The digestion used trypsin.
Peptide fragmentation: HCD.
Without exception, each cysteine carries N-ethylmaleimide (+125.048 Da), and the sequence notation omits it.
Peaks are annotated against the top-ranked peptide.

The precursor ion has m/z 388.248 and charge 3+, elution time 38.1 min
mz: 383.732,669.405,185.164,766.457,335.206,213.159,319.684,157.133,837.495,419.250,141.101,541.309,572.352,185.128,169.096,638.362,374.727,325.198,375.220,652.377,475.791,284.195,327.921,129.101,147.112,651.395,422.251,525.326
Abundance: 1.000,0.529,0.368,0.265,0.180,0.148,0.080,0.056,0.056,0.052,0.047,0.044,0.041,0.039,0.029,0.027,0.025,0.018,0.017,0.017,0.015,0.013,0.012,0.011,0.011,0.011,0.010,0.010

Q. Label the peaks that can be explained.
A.
ion	m/z
y1	147.11
y5	572.35
y6	669.41
y6++	335.21
y7	766.46
y7++	383.73
y8	837.50
y8++	419.25
y9++	475.79
y10++	525.33
b2	213.16
y1-H2O	129.10
y6-H2O	651.40
y6-NH3	652.38
y7-H2O++	374.73
y7-NH3++	375.22
a2	185.16
internal AP-CO	141.10
internal LA-CO	157.13
internal AP	169.10
internal LA	185.13
internal VLA	284.20
internal PAR	325.20
internal PPAR	422.25

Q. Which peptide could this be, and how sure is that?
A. IVLAPPARPTK
Certainty: 99%

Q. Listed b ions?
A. b2.